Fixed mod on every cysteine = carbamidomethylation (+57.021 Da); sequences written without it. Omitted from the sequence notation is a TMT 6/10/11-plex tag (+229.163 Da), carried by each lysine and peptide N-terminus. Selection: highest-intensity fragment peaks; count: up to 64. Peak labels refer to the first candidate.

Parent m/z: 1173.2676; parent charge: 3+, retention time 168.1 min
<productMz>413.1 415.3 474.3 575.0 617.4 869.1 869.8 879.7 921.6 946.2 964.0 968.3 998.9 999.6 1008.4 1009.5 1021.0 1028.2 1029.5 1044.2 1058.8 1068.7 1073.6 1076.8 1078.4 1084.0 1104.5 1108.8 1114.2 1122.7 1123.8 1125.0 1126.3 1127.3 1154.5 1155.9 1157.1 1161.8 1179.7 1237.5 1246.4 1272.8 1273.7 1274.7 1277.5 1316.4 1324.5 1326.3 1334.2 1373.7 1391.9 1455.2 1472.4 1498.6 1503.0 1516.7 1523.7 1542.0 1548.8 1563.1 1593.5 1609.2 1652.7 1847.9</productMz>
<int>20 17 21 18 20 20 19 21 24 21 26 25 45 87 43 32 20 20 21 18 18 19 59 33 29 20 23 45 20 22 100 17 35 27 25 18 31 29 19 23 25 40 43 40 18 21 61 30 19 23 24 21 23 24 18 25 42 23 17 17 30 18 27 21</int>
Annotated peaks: y4 at 474.3; y10 at 1104.5; y12 at 1272.8; y14 at 1503.0; y29^2+ at 1516.7; b9 at 1154.5; b18^2+ at 1008.4; b20^2+ at 1123.8; b27^2+ at 1472.4; b17-18^2+ at 964.0; b18-18^2+ at 999.6
What it could be:
1) GAQLINAEQGGGQCTETAMVPAILFGVTPAMR (confidence 90%)
Mods: only the fixed ones
Molecular formula: C148[13C]4H250N41[15N]O47S3
Precursor error: +2.3 ppm
Bonds covered: 7 of 31
Precursor neutral mass: 3516.781 Da
Residues the ladder does not order: G1-Q3, L4-Q9, G10-A18, M19-V20, P21-A22, I23-V27, P29-R32

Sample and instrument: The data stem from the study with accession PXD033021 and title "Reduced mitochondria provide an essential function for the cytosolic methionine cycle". Organism of origin: Paratrimastix pyriformis. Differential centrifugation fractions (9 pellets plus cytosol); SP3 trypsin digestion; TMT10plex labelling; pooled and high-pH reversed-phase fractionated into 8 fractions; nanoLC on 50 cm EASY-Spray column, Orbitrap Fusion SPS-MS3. The sample: material: cells; tmt channels: differential centrifugation subcellular fractions (LOPIT). Protease used: trypsin. The spectra come from Orbitrap Fusion, and fragmentation was by CID. Fragment masses are of low resolution, good to about 0.5 m/z.